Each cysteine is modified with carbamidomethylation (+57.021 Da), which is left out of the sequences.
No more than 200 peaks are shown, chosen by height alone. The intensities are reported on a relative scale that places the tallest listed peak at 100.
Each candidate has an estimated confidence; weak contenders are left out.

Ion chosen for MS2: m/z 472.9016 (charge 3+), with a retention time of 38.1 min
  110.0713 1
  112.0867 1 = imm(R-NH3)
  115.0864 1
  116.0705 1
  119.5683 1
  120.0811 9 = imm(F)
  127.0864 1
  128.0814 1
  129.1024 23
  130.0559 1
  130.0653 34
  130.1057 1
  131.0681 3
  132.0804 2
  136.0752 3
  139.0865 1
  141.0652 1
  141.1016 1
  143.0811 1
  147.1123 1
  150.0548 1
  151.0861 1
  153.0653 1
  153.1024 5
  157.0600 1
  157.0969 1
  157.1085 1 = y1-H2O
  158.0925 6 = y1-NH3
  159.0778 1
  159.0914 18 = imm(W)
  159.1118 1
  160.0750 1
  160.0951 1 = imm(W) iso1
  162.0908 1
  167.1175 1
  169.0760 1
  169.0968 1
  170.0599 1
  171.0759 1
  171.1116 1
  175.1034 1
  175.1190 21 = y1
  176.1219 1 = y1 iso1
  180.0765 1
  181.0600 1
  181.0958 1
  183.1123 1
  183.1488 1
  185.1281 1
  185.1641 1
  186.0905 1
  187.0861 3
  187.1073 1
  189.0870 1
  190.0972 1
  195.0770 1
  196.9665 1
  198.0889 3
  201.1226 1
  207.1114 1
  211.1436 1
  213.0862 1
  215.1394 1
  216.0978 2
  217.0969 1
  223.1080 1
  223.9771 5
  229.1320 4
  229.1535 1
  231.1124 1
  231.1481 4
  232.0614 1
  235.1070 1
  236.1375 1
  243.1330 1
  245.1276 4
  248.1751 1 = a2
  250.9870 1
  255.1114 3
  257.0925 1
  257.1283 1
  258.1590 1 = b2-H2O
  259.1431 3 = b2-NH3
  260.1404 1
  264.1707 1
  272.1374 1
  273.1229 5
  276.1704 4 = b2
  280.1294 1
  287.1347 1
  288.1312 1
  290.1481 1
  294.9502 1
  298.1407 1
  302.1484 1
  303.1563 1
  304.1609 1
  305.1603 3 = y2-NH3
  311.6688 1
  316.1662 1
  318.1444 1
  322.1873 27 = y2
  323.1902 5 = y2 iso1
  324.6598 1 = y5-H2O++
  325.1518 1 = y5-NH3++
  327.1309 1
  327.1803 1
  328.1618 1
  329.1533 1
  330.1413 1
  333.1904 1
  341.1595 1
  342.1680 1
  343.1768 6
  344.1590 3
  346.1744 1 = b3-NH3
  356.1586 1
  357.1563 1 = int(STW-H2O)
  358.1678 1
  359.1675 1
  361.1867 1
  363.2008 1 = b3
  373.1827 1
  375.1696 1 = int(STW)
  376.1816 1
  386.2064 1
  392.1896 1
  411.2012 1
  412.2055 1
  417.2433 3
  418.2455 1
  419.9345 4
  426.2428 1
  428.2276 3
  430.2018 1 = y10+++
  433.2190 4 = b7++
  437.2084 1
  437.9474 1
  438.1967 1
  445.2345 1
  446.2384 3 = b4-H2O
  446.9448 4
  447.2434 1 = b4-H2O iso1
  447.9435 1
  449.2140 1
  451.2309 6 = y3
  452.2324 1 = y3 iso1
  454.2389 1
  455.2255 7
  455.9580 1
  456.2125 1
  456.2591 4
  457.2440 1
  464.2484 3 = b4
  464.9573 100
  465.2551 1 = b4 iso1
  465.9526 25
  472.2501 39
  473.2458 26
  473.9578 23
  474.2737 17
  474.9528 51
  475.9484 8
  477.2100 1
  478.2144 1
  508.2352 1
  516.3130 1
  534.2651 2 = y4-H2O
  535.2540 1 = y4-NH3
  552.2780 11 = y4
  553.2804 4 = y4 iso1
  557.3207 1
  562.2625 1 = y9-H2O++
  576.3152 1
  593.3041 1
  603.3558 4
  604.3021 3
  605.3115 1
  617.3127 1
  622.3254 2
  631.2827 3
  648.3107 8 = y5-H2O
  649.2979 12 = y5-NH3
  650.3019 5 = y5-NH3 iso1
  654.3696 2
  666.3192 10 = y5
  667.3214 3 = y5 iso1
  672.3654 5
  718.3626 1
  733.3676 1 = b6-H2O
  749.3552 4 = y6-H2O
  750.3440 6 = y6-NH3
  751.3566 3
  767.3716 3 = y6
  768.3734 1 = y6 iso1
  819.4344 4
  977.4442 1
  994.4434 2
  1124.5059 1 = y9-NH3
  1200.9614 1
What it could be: {"KFSTWTNTEFR": "99%"}
PTMs: none
Theoretical neutral mass: 1415.6834 Da
Matched intensity: 27%
Protein: Epoxide hydrolase 1 (EPHX1, P07099)
Species: Homo sapiens
Precursor neutral mass: 1415.683 Da

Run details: The biological material was derived from Homo sapiens. Which fragmentation method? HCD.